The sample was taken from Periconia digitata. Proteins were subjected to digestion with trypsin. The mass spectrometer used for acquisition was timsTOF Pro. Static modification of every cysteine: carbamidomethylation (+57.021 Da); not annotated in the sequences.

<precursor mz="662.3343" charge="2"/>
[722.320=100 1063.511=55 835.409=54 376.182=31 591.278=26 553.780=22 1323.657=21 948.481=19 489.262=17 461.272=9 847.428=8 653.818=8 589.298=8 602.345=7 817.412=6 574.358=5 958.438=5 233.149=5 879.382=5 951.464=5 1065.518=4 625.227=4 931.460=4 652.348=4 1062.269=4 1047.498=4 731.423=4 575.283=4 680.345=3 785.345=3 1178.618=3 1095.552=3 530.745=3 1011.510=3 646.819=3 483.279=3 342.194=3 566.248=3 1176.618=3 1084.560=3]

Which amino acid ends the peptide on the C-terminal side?
Arginine (R).

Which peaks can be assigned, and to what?
y6 722.32 | y9 1063.51 | y7 835.41 | b3 376.18 | y5 591.28 | precursor 1323.66 | y8 948.48 | b4 489.26 | a4 461.27 | b7 847.43 | precursor-NH3(2+) 653.82 | b5 602.35 | y8-NH3 931.46 | y10 1176.62

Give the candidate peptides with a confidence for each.
FLDLIMNNSTR
Estimated probability: 0.99
Other candidates: none